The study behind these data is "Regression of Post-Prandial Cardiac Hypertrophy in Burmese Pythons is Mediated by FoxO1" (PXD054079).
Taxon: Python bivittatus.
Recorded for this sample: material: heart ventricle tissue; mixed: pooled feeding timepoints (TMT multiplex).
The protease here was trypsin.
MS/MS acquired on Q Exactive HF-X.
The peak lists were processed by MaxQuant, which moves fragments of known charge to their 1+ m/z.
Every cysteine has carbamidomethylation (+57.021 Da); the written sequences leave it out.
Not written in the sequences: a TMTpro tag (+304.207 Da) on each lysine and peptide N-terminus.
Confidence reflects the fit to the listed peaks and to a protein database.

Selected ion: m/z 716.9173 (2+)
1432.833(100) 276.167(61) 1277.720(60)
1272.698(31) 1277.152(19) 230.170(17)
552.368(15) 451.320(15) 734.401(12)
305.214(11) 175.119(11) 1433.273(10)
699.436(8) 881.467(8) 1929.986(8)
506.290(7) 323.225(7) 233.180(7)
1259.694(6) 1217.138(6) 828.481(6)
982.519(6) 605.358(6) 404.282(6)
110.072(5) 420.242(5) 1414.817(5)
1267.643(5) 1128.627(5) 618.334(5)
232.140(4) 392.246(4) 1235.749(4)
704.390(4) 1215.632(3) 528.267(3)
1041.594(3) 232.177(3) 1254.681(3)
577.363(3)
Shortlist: {"SNVEFTK": 0.99}
Modified residues: only the fixed ones
Chemical formula: C52[13C]14H107N11[15N]4O19
Monoisotopic mass: 1431.8219 Da
Mass error: -1.3 ppm
Bond coverage: 6 of 6
Measured neutral mass: 1431.820 Da
Peak identities: {"451.320": "y1", "552.368": "y2", "699.436": "y3", "828.481": "y4", "1041.594": "y6", "392.246": "b1", "506.290": "b2", "605.358": "b3", "734.401": "b4", "881.467": "b5", "982.519": "b6", "577.363": "a3", "1432.833": "p", "305.214": "cleaved tag"}